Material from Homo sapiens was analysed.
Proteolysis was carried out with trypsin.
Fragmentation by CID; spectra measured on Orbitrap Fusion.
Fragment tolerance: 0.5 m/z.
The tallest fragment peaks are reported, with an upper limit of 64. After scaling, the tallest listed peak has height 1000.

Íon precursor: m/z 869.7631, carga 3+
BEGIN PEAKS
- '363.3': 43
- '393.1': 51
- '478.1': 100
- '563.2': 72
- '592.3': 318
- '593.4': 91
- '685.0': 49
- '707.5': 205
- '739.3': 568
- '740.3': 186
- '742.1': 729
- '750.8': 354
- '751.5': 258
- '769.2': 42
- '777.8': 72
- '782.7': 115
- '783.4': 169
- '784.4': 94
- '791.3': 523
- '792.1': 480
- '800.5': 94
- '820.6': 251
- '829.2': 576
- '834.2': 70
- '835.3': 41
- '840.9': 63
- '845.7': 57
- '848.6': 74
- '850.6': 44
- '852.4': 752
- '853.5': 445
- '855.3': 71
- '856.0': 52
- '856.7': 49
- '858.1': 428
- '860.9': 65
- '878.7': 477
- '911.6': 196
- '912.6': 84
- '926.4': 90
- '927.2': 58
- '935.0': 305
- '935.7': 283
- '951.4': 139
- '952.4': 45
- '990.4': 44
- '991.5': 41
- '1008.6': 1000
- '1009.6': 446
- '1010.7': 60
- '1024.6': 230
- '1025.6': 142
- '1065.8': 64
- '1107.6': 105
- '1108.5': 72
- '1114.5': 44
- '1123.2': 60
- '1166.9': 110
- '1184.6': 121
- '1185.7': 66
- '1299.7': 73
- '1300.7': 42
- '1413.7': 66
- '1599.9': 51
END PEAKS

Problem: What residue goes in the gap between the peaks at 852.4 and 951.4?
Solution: Observed 99.0, residue mass 99.1, matched to valine (V).

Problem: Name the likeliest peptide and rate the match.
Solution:
* [TMT6plex]-YGLGYQLC[Carbamidomethyl]DNSVGVLFNDSTR: 0.99

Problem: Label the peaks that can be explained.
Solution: 363.3: y3, 393.1: b1, 478.1: y4, 563.2: b3, 592.3: y5, 593.4: y5 iso1, 707.5: b10++, 739.3: y6, 740.3: y6 iso1, 742.1: b11-H2O++, 750.8: b11++, 783.4: b5, 784.4: b5 iso1, 791.3: b12-H2O++, 800.5: b12++, 829.2: b13++, 852.4: y7, 853.5: y7 iso1, 878.7: b14++, 911.6: b6, 912.6: b6 iso1, 926.4: b15-H2O++ or b15-NH3++, 935.0: b15++, 951.4: y8, 952.4: y8 iso1, 1008.6: y9 or b16++, 1024.6: b7, 1025.6: b7 iso1, 1065.8: b17++, 1107.6: y10, 1108.5: y10 iso1, 1123.2: b18++, 1166.9: b19++, 1184.6: b8, 1185.7: b8 iso1, 1299.7: b9, 1300.7: b9 iso1, 1413.7: b10, 1599.9: b12

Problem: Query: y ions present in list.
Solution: y3, y4, y5, y6, y7, y8 and y10.

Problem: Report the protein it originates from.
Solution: Serine/threonine-protein kinase PLK1 (PLK1, P53350), residues 421 to 441.

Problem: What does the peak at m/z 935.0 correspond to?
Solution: m/z 935.0 represents b15++, namely the first 15 residues (YGLGYQLCDNSVGVL), charge 2+.